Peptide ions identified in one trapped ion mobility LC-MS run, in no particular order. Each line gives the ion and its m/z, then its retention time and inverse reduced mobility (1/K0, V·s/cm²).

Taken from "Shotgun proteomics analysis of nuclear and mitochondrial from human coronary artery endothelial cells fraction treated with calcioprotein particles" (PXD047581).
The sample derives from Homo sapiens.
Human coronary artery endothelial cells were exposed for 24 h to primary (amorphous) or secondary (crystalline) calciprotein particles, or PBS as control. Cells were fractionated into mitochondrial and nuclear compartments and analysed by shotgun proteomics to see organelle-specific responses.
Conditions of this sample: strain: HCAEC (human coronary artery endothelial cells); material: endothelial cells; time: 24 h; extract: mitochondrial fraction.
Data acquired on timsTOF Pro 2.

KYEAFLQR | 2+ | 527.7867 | 13.4 min | 0.861
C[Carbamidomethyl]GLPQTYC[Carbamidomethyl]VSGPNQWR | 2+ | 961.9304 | 29.9 min | 1.109
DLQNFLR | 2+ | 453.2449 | 30.1 min | 0.795
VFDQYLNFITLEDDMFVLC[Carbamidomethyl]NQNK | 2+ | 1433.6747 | 53.5 min | 1.419
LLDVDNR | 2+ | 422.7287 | 13.8 min | 0.791
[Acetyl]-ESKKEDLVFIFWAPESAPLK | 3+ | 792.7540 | 49.7 min | 0.938
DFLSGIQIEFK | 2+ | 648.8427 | 48.0 min | 0.952
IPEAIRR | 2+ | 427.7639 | 8.7 min | 0.781
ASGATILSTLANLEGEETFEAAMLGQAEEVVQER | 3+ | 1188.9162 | 54.2 min | 1.162
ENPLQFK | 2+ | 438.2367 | 18.3 min | 0.786
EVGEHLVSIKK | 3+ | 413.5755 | 11.5 min | 0.714
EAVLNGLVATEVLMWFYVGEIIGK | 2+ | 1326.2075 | 54.6 min | 1.353
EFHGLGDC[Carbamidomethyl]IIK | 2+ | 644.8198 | 25.2 min | 0.933
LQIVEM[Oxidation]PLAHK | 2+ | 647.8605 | 20.0 min | 0.963
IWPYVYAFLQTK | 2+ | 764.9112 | 50.0 min | 1.076
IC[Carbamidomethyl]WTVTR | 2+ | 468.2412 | 20.2 min | 0.804
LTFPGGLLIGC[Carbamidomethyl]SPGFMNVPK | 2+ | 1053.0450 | 51.2 min | 1.207